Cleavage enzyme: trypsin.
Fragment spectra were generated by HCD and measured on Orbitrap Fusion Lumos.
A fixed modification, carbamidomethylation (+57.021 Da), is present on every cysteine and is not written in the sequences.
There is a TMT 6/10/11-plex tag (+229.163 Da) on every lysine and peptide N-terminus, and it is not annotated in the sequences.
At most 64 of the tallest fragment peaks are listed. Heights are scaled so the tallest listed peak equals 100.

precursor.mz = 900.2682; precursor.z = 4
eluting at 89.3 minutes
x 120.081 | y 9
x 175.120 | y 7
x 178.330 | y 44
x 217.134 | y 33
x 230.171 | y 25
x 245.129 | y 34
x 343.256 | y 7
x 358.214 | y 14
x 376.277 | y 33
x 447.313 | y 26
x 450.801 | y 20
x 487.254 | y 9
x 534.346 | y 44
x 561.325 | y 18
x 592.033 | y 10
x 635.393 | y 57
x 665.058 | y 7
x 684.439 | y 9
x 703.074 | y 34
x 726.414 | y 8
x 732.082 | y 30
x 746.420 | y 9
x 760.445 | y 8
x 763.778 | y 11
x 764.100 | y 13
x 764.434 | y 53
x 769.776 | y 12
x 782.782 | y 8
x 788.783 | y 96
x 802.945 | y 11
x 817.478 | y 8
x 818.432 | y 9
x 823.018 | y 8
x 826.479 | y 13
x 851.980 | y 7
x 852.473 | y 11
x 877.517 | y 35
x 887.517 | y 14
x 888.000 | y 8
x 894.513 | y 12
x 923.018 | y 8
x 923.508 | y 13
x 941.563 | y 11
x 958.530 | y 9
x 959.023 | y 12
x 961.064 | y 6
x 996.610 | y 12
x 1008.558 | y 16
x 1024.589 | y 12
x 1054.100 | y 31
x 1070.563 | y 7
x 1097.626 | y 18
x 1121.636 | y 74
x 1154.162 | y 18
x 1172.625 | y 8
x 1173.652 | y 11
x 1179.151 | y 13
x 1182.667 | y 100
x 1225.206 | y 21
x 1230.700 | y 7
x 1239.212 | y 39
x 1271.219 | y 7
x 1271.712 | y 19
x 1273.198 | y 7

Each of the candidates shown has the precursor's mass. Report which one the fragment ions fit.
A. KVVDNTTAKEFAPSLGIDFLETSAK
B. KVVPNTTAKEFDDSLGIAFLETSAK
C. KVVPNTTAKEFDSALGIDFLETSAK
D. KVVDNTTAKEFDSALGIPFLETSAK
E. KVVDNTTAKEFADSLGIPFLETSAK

Answer: E (KVVDNTTAKEFADSLGIPFLETSAK). Matched b and y ions: 14 for A, 7 for B, 9 for C, 21 for D and 23 for E.

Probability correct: 99%
Ions assigned: 376.277 is y1 | 447.313 is y2 | 534.346 is y3 | 635.393 is y4 | 764.434 is y5 | 877.517 is y6 | 1024.589 is y7 | 1121.636 is y8 | 561.325 is y8++ | 450.801 is b4++ | 823.018 is b9++ | 592.033 is b10+++ | 961.064 is b11++ | 1054.100 is b13++ | 703.074 is b13+++ | 1097.626 is b14++ | 732.082 is b14+++ | 1154.162 is b15++ | 769.776 is b15+++ | 1182.667 is b16++ | 788.783 is b16+++ | 1239.212 is b17++ | 826.479 is b17+++ | 1173.652 is b16-H2O++ | 1230.700 is b17-NH3++ | 217.134 is int. PF-CO | 245.129 is int. PF | 358.214 is int. IPF | 487.254 is int. PFLE | 120.081 is immonium F | 230.171 is tag ion